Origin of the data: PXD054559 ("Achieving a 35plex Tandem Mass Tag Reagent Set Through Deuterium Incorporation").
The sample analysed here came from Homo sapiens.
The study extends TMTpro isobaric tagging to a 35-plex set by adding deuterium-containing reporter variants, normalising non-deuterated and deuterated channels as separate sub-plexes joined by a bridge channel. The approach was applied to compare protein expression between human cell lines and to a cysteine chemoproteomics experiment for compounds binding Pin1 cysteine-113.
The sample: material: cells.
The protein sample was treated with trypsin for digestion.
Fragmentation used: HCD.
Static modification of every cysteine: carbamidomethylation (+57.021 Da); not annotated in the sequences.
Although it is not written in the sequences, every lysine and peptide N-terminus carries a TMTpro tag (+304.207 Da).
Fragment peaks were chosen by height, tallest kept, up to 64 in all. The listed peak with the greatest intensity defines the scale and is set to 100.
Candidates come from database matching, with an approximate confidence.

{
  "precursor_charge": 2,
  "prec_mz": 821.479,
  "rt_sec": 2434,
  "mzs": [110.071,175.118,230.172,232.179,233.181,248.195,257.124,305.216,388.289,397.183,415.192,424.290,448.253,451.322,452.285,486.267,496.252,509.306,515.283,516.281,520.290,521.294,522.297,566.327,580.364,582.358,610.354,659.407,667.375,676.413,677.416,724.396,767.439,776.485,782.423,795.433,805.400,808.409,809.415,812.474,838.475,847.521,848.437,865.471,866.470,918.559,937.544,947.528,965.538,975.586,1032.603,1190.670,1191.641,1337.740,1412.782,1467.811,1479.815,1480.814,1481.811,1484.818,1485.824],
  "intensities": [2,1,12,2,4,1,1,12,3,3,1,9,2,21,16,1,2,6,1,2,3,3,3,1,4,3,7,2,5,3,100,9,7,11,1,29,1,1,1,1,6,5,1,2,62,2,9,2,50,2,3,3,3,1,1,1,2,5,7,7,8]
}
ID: FGTGGAAVPEK
Probability correct: 99%
Modified residues: only the fixed ones | Calculated mass: 1640.9383 Da | Intensity explained: 81% | Bond coverage: 10 of 10 | From protein: Elongin-A (ELOA, Q14241) | Protein's organism: Homo sapiens
Peaks accounted for:
  257.124 GGAA internal
  305.216 intact tag
  424.290 a1
  451.322 y1
  452.285 b1
  509.306 b2
  580.364 y2
  582.358 a3
  610.354 b3
  659.407 y3-H2O
  667.375 b4
  677.416 y3
  724.396 b5
  767.439 a6
  776.485 y4
  795.433 b6
  812.474 precursor-H2O²⁺
  838.475 a7
  847.521 y5
  866.470 b7
  918.559 y6
  937.544 a8
  947.528 b8-H2O
  965.538 b8
  975.586 y7
  1032.603 y8
  1190.670 y10
  1191.641 b10